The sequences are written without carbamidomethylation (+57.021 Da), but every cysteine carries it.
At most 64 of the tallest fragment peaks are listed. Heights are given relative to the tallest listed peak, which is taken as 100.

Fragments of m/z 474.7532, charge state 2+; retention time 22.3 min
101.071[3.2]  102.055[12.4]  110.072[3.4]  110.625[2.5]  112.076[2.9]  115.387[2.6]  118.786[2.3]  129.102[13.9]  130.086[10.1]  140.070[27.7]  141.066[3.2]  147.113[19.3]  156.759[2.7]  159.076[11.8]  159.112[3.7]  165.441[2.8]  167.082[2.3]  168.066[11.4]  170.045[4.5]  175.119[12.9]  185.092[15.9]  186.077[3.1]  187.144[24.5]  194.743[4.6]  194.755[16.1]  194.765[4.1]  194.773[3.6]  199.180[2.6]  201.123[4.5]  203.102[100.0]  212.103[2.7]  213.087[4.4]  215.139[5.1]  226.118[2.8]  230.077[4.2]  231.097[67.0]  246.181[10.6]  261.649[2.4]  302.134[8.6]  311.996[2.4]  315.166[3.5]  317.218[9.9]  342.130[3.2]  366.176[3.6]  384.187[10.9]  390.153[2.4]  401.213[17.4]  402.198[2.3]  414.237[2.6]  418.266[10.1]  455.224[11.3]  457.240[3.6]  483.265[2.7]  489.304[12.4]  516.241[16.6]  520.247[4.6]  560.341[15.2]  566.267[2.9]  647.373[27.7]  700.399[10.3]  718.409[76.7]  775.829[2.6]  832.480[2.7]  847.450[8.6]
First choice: TEASAATAVK (99%)
Modified residues: none; Theoretical neutral mass: 947.4924 Da; Source protein: Alpha-1-antichymotrypsin (SERPINA3, P01011); Protein positions: 370-379; Taxon: Homo sapiens; Observed mass: 947.492 Da; Residues whose order the peaks leave open: none
Identified fragments: y1 at 147.11; y2 at 246.18; y3 at 317.22; y4 at 418.27; y5 at 489.30; y6 at 560.34; y7 at 647.37; y8 at 718.41; y9 at 847.45; b2 at 231.10; b3 at 302.13; y1-H2O at 129.10; y1-NH3 at 130.09; y8-H2O at 700.40; b2-H2O at 213.09; a2 at 203.10; AS-H2O internal at 141.07; AS internal at 159.08; AATA internal at 315.17; Imm-E at 102.06

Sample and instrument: organism=Homo sapiens. MS/MS fragmentation: HCD.